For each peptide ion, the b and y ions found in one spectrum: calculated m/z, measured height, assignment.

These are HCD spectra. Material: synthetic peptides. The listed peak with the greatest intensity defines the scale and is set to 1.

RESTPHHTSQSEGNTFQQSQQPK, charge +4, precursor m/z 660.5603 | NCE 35
990.500; 0.16 [y8]
898.901; 0.16 [b16++]
845.401; 0.17 [b7]
843.432; 0.57 [y7]
825.367; 0.42 [b15++]
774.843; 1.00 [b14++]
717.821; 0.39 [b13++]
715.373; 0.51 [y6]
708.342; 0.38 [b6]
689.311; 0.40 [b12++]
624.789; 0.61 [b11++]
587.315; 0.56 [y5]
581.273; 0.19 [b10++]
550.580; 0.23 [b15+++]
423.204; 0.17 [b7++]
372.224; 0.12 [y3]
244.166; 0.65 [y2]
147.113; 0.12 [y1]

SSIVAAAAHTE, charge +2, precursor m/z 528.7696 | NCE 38
882.468; 0.02 [y9]
769.384; 0.27 [y8]
670.315; 0.54 [y7]
599.278; 0.32 [y6]
528.241; 0.22 [y5]
457.204; 0.23 [y4]
387.224; 0.10 [b4]
386.167; 1.00 [y3]
288.155; 0.49 [b3]
249.108; 0.13 [y2]
175.071; 0.29 [b2]
148.060; 0.03 [y1]

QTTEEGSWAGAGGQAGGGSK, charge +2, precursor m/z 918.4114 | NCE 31
1376.619; 0.11 [y16]
1247.576; 0.34 [y15]
1190.555; 0.15 [y14]
1103.523; 0.29 [y13]
917.444; 0.62 [y12]
846.406; 1.00 [y11]
789.385; 0.12 [y10]
718.348; 0.36 [y9]
476.246; 0.21 [y6]
405.209; 0.21 [y5]
348.188; 0.11 [y4]
291.166; 0.07 [y3]
230.114; 0.11 [b2]

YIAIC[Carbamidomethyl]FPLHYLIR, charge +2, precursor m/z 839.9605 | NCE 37
1402.766; 0.42 [y11]
1331.729; 0.23 [y10]
1218.645; 0.72 [y9]
1115.571; 0.04 [b9]
1058.615; 0.42 [y8]
911.546; 1.00 [y7]
814.493; 0.09 [y6]
701.887; 0.03 [y11++]
701.409; 0.18 [y5]
666.368; 0.02 [y10++]
609.826; 0.03 [y9++]
564.350; 0.15 [y4]
529.811; 0.04 [y8++]
461.276; 0.02 [b4]
456.277; 0.10 [y7++]
401.287; 0.08 [y3]
348.192; 0.51 [b3]
288.203; 0.06 [y2]
277.155; 0.74 [b2]
175.119; 0.15 [y1]

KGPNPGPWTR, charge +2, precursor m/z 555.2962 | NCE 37
981.490; 0.50 [y9]
935.473; 0.01 [b9]
924.469; 0.13 [y8]
834.426; 0.02 [b8]
827.416; 0.14 [y7]
713.373; 1.00 [y6]
648.346; 0.01 [b7]
616.320; 0.15 [y5]
559.299; 0.11 [y4]
551.294; 0.02 [b6]
494.272; 0.01 [b5]
491.249; 0.01 [y9++]
462.738; 0.04 [y8++]
462.246; 0.01 [y3]
414.212; 0.02 [y7++]
357.190; 0.11 [y6++]
324.677; 0.01 [b7++]
308.664; 0.01 [y5++]
283.176; 0.01 [b3]
276.167; 0.03 [y2]
186.124; 0.03 [b2]
175.119; 0.10 [y1]

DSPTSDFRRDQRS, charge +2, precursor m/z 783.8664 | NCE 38
1177.523; 0.09 [b10]
1062.496; 0.07 [b9]
906.395; 0.10 [b8]
731.345; 0.48 [b12++]
726.353; 0.32 [y12++]
682.837; 0.11 [y11++]
589.265; 0.19 [b10++]
531.752; 0.15 [b9++]
505.237; 0.14 [y4]
482.757; 0.29 [y7++]
409.223; 0.29 [y6++]
401.167; 0.06 [b4]
390.210; 1.00 [y3]
262.151; 0.05 [y2]

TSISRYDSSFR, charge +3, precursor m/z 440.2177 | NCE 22
823.394; 0.01 [b7]
774.342; 0.01 [y6]
611.278; 0.01 [y5]
609.299; 0.49 [y10++]
565.783; 1.00 [y9++]
509.241; 0.39 [y8++]
496.251; 0.04 [y4]
465.725; 0.02 [y7++]
455.717; 0.01 [b8++]
412.201; 0.01 [b7++]
409.219; 0.01 [y3]
389.203; 0.01 [b4]
322.187; 0.01 [y2]
302.171; 0.01 [b3]
273.156; 0.01 [b5++]
248.629; 0.01 [y4++]
189.087; 0.14 [b2]
175.119; 0.01 [y1]

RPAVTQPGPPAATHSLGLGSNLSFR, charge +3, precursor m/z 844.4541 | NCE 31
1627.855; 0.11 [y16]
1459.765; 0.10 [y14]
1287.680; 0.24 [y12]
1244.675; 0.47 [b13]
1150.621; 1.00 [y11]
1143.627; 0.22 [b12]
1072.590; 0.11 [b11]
1063.589; 0.53 [y10]
950.505; 0.95 [y9]
939.995; 0.20 [y19++]
893.484; 0.20 [y8]
862.958; 0.24 [y17++]
819.939; 0.30 [b17++]
807.447; 0.61 [b8]
791.428; 0.18 [b16++]
780.400; 0.49 [y7]
734.886; 0.30 [b15++]
691.370; 0.23 [b14++]
653.373; 0.61 [b6]
644.344; 0.21 [y12++]
622.841; 0.07 [b13++]
536.799; 0.12 [b11++]
525.314; 0.07 [b5]
501.280; 0.17 [b10++]
452.754; 0.14 [b9++]
404.227; 0.12 [b8++]
175.119; 0.29 [y1]

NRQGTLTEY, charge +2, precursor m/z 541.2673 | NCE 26
967.484; 0.01 [y8]
900.453; 1.00 [b8]
811.383; 0.04 [y7]
771.411; 0.86 [b7]
683.325; 0.01 [y6]
670.363; 0.75 [b6]
557.279; 0.23 [b5]
525.255; 0.03 [y4]
484.246; 0.02 [y8++]
456.231; 0.04 [b4]
450.730; 0.18 [b8++]
412.171; 0.16 [y3]
399.210; 0.06 [b3]
386.209; 0.20 [b7++]
335.685; 0.02 [b6++]
311.124; 0.17 [y2]
279.143; 0.01 [b5++]
271.151; 0.09 [b2]
182.081; 0.82 [y1]